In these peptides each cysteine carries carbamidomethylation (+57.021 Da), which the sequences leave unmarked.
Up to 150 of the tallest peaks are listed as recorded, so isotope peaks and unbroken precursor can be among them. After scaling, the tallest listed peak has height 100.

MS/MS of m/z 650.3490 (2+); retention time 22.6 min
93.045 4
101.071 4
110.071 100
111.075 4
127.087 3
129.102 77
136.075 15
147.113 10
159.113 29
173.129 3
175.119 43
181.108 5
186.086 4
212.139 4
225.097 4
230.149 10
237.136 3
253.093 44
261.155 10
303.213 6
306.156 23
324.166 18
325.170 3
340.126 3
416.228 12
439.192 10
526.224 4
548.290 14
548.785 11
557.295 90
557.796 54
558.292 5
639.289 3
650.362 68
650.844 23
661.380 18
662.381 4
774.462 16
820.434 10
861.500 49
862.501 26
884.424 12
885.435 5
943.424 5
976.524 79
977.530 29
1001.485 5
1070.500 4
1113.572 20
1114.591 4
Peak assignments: 110.071 imm H, 111.075 imm H 13C, 159.113 a2, 175.119 y1, 225.097 int. HD-CO, 237.136 int. VH, 253.093 int. HD, 303.213 y2, 306.156 b3-H2O, 324.166 b3, 325.170 b3 13C, 340.126 int. HDS, 439.192 b4, 526.224 b5, 548.290 y9-H2O(2+), 557.295 y9(2+), 557.796 y9(2+) 13C, 558.292 y9(2+) 13C2, 661.380 y5, 662.381 y5 13C, 774.462 y6, 861.500 y7, 862.501 y7 13C, 976.524 y8, 977.530 y8 13C, 1113.572 y9
Shortlist:
* SVHDSLCVVKR (0.99)
Theoretical neutral mass: 1298.6765 Da | Precursor mass error: +5.3 ppm | Intensity explained: 69% | Protein match: T-complex protein 1 subunit alpha (DPMN_102628, A0A9D4LJC9) | Taxon: Dreissena polymorpha

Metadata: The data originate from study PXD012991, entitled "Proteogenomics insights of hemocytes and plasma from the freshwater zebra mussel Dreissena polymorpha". Sample species: Dreissena polymorpha. Cleaved with trypsin. Spectrometer: Q Exactive.